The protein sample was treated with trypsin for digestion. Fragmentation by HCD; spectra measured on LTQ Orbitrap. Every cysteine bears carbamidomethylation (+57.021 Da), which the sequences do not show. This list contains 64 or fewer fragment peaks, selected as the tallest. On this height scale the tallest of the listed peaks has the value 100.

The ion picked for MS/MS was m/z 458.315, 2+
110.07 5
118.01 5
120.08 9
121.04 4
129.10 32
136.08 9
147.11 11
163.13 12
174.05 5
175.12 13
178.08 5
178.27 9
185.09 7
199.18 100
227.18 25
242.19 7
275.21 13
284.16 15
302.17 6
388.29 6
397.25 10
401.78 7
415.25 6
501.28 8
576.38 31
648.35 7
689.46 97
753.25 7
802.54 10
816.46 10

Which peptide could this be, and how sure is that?
LILSTLKK, 98%

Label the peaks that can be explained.
129.10: y1-H2O
147.11: y1
199.18: a2
227.18: b2
242.19: internal LK
275.21: y2
388.29: y3
401.78: y7++
576.38: y5
689.46: y6
802.54: y7

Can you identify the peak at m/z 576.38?
You are looking at y5 at m/z 576.38, which corresponds to the last 5 residues (STLKK), charge 1+.